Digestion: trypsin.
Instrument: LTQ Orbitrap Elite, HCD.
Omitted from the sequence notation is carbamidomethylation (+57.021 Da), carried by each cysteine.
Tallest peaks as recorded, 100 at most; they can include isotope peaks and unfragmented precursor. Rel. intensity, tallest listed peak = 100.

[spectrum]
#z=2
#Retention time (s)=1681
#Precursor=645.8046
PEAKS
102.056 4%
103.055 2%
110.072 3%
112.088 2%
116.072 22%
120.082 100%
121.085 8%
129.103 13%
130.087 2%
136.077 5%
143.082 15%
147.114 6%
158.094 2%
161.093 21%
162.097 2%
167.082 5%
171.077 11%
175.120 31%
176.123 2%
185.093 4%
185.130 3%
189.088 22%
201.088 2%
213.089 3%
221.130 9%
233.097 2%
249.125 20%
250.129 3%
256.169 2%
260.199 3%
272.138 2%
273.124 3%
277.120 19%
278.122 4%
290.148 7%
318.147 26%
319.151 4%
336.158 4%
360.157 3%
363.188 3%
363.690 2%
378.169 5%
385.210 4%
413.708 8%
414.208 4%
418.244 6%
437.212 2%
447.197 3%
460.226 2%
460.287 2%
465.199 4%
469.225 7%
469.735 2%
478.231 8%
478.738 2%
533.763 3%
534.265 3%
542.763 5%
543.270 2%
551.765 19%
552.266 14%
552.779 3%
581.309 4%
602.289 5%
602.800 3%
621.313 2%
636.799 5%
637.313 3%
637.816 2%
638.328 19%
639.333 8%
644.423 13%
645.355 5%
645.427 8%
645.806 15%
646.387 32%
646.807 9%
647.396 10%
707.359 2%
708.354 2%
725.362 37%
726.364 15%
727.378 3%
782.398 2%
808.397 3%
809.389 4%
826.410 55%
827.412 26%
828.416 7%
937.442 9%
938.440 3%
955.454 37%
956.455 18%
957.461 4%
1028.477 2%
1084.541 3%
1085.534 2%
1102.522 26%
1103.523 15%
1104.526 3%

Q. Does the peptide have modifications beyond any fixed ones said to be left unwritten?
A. No, nothing to report.

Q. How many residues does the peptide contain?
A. Residues: 11.

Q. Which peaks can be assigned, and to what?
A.
m/z 175.120: y1 +R
m/z 290.148: y2 +D
m/z 418.244: y3 +K
m/z 581.309: y4 +Y
m/z 638.328: y5 +G
m/z 725.362: y6 +S
m/z 363.188: y6++
m/z 826.410: y7 +T
m/z 413.708: y7++
m/z 955.454: y8 +E
m/z 478.231: y8++
m/z 1102.522: y9 +F
m/z 551.765: y9++
m/z 602.289: y10++ +T
m/z 189.088: b2 +ST
m/z 336.158: b3 +F
m/z 465.199: b4 +E
m/z 158.094: y1-NH3
m/z 272.138: y2-H2O
m/z 273.124: y2-NH3
m/z 707.359: y6-H2O
m/z 808.397: y7-H2O
m/z 809.389: y7-NH3
m/z 937.442: y8-H2O
m/z 469.225: y8-H2O++
m/z 542.763: y9-H2O++
m/z 171.077: b2-H2O
m/z 318.147: b3-H2O
m/z 161.093: a2
m/z 636.799: prec-H2O++
m/z 645.806: prec++
m/z 221.130: internal TF-CO
m/z 249.125: internal TF
m/z 277.120: internal FE
m/z 360.157: internal TFE-H2O
m/z 378.169: internal TFE
m/z 102.056: immonium E
m/z 112.088: immonium R-NH3
m/z 120.082: immonium F
m/z 136.077: immonium Y
m/z 121.085: immonium F M+1
m/z 162.097: a2 M+1
m/z 176.123: y1 M+1
m/z 250.129: internal TF M+1
m/z 278.122: internal FE M+1
m/z 319.151: b3-H2O M+1
m/z 363.690: y6++ M+1
m/z 414.208: y7++ M+1
m/z 478.738: y8++ M+1
m/z 552.266: y9++ M+1
m/z 639.333: y5 M+1
m/z 726.364: y6 M+1
m/z 827.412: y7 M+1
m/z 828.416: y7 M+2
m/z 938.440: y8-H2O M+1
m/z 956.455: y8 M+1
m/z 957.461: y8 M+2
m/z 1103.523: y9 M+1
m/z 1104.526: y9 M+2

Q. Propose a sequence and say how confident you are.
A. STFETSGYKDR
Confidence in the match: 0.99
Other possibilities: none close

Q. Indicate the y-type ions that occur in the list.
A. y1, y2, y3, y4, y5, y6, y7, y8, y9 and y10.

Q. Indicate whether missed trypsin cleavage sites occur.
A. 1, namely after K9.

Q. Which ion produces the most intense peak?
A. Assignment for m/z 120.082: immonium F, i.e. the immonium ion of phenylalanine.

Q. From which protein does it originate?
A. pH-responsive protein 1 (PHR1, P43076), residues 245 to 255.